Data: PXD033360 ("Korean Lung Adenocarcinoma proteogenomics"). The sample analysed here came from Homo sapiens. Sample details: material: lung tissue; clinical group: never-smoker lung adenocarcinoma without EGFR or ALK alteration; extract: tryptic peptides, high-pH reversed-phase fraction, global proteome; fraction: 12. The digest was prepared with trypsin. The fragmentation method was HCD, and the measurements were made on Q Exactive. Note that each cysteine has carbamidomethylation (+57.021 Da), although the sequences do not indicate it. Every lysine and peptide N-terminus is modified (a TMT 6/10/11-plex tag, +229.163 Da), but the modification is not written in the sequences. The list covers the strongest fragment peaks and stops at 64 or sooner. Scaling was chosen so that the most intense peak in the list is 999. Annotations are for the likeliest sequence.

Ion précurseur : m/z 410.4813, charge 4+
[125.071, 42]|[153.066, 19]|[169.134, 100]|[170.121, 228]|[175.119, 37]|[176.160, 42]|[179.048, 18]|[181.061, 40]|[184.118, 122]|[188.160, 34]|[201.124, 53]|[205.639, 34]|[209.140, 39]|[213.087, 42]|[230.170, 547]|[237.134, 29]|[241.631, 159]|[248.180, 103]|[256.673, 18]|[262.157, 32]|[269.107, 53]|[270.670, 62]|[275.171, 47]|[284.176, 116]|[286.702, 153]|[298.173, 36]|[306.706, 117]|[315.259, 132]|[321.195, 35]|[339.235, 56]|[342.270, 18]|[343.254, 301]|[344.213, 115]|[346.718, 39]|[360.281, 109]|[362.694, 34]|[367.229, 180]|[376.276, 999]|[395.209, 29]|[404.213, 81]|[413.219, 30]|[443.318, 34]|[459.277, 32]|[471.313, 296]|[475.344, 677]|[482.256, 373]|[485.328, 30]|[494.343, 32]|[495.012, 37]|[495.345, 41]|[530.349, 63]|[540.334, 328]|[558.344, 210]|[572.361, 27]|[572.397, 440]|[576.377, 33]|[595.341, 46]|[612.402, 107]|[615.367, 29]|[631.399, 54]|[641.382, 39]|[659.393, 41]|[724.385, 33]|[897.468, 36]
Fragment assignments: 184.118 is b1++; 209.140 is internal HV-CO; 230.170 is whole tag; 237.134 is internal HV; 241.631 is b2++; 269.107 is internal MH; 298.173 is b3++; 306.706 is y3++; 339.235 is a1+; 362.694 is b4++; 367.229 is b1+; 376.276 is y1+; 404.213 is b5-H2O++; 413.219 is b5++; 475.344 is y2+; 482.256 is b2+; 595.341 is b3+; 612.402 is y3+; 724.385 is b4+
Likeliest peptide: HDLETAMHVK, very strong, 99%
Calculated mass: 1637.8965 Da
Precursor error: -0.3 ppm
Share of listed intensity explained: 49%
Cleavages seen: 8 of 9
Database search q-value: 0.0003
Source protein: CAP-Gly domain-containing linker protein 2 (CLIP2, Q9UDT6)
Location: 671-680
Precursor neutral mass: 1637.896 Da
Order not shown by the fragments: A6-M7